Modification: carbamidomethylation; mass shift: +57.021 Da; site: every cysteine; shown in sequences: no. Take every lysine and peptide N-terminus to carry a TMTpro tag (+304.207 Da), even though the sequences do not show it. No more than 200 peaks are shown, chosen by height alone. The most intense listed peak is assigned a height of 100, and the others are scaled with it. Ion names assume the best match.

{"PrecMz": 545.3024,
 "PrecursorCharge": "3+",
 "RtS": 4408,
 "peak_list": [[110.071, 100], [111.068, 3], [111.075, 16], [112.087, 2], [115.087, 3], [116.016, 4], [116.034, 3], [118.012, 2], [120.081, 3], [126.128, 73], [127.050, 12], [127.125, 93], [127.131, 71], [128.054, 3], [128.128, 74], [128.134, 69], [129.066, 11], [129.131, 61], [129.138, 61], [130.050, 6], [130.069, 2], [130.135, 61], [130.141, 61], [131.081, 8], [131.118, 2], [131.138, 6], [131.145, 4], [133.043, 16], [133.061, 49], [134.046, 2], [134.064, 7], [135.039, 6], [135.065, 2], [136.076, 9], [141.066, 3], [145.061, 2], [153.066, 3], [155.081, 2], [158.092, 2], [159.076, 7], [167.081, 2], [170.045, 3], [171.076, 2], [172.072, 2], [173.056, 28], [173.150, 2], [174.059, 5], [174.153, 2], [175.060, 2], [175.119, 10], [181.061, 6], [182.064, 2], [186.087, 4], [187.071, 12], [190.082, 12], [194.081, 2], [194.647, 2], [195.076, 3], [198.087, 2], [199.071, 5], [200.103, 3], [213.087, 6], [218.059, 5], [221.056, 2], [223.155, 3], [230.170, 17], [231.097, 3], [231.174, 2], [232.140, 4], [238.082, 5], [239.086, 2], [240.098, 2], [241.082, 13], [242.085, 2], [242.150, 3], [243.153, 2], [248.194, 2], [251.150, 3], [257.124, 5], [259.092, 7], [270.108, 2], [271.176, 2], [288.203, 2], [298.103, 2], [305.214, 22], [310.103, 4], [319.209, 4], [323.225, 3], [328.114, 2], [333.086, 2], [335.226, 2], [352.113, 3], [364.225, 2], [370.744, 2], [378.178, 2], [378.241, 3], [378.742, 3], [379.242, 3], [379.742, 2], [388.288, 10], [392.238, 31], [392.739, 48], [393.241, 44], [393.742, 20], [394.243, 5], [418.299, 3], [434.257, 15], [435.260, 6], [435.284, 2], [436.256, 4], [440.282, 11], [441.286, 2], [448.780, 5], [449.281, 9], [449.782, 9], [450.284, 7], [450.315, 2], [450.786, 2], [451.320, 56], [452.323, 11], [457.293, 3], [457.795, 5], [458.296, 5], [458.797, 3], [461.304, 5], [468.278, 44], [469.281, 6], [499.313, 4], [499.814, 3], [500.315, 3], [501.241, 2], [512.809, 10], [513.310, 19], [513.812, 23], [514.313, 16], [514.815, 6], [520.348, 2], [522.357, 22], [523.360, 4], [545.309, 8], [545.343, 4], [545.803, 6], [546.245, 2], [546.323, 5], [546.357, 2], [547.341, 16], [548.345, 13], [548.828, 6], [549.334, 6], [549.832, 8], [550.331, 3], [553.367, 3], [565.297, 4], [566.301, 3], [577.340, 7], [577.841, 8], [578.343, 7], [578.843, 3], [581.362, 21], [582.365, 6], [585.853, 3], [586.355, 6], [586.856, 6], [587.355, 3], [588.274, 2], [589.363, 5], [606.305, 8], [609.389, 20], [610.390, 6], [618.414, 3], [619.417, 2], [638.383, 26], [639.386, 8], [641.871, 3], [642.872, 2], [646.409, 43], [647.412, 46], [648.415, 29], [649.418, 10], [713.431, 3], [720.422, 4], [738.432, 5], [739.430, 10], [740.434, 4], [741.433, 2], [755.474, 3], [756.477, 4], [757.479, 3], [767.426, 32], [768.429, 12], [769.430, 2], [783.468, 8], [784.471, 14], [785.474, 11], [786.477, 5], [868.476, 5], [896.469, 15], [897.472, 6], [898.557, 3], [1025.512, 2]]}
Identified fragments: 451.320 (y1), 522.357 (y2), 609.389 (y3), 738.432 (y4), 468.278 (b1), 581.362 (b2), 638.383 (b3), 767.426 (b4), 896.469 (b5), 1025.512 (b6), 720.422 (y4-H2O), 440.282 (a1), 553.367 (a2), 739.430 (a4), 868.476 (a5), 136.076 (Imm-Y), 305.214 (tag ion), 126.128 (reporter), 127.125 (reporter), 127.131 (reporter), 128.128 (reporter), 128.134 (reporter), 129.131 (reporter), 129.138 (reporter), 130.135 (reporter), 130.141 (reporter), 131.138 (reporter), 131.145 (reporter), 441.286 (a1 M+1), 452.323 (y1 M+1), 469.281 (b1 M+1), 523.360 (y2 M+1), 582.365 (b2 M+1), 610.390 (y3 M+1), 639.386 (b3 M+1), 740.434 (a4 M+1), 741.433 (a4 M+2), 768.429 (b4 M+1), 769.430 (b4 M+2), 897.472 (b5 M+1)
Peptide call: YIGEEESAK (0.99)
Molecular formula: C60[13C]14H118N12[15N]4O24
Error: -0.1 ppm
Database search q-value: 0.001
Protein match: Calmodulin-regulated spectrin-associated protein 1 (CAMSAP1, Q5T5Y3)
Protein's organism: Homo sapiens

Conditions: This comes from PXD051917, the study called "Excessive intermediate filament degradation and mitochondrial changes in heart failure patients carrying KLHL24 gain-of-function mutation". Species: Homo sapiens. The protease used was trypsin. Instrument and fragmentation method: Orbitrap Exploris 480, HCD.